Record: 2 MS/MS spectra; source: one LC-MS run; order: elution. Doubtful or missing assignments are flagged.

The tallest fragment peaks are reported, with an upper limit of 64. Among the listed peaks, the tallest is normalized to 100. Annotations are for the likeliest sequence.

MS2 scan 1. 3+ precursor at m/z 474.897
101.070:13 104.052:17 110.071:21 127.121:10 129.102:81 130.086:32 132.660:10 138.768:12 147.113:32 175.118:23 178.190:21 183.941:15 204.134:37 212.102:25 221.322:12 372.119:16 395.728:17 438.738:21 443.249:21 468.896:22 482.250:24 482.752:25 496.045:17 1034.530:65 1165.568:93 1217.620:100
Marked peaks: -
Top hit: no peptide assigned

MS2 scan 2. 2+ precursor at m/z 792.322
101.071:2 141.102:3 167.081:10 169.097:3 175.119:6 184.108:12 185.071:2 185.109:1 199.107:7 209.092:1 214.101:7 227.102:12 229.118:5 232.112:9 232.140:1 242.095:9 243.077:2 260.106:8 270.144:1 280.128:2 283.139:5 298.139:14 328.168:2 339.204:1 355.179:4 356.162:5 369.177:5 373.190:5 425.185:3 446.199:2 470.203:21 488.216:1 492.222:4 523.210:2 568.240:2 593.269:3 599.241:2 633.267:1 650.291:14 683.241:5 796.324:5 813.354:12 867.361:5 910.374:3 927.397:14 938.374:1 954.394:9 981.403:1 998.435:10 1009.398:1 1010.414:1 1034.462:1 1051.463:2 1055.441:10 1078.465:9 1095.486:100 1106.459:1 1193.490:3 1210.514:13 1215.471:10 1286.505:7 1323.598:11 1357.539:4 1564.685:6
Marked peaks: -
Top hit: not identified
Some peaks fit a peptide that may have been co-isolated: QMLDPANYGTGMER, charge 2, m/z 791.85; its peaks: 175.119 y1, 260.106 b2, 373.190 b3, 488.216 b4, 492.222 y4, 593.269 y5, 650.291 y6, 813.354 y7, 927.397 y8, 998.435 y9, 1095.486 y10, 1210.514 y11, 1323.598 y12

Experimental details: Recorded for this sample: material: cells. Protein digestion was performed with trypsin. Data acquired on Orbitrap Fusion Lumos.